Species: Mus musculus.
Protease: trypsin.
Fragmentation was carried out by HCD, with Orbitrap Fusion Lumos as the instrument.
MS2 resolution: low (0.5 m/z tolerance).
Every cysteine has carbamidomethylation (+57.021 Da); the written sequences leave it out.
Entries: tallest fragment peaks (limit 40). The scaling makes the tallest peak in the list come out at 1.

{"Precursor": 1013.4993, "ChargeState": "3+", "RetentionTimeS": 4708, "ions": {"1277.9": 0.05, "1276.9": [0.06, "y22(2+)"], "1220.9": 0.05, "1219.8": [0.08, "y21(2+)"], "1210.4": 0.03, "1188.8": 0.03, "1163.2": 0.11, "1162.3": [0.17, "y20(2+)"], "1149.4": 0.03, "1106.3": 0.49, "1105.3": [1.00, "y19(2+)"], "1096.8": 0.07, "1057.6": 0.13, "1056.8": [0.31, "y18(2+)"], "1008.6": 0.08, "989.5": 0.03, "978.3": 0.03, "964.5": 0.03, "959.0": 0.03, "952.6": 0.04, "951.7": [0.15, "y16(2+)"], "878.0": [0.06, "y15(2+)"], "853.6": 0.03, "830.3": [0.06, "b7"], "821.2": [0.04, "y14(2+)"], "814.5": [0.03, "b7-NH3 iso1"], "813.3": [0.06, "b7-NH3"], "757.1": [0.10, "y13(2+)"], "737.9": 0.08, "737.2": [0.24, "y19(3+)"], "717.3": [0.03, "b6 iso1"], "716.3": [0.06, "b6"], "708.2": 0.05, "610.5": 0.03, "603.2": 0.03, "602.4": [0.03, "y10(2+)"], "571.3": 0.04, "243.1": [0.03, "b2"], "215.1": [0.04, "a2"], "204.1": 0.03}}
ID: LEDENDNPPIFNQPVIELSVSENNRR (prob. 0.90)
Molecular formula: C129H204N38O47
Error: +0.6 ppm
Matched intensity: 63%
Source protein: Protocadherin 9 (Pcdh9, F8VPK8)
Species: Mus musculus
Observed mass: 3037.476 Da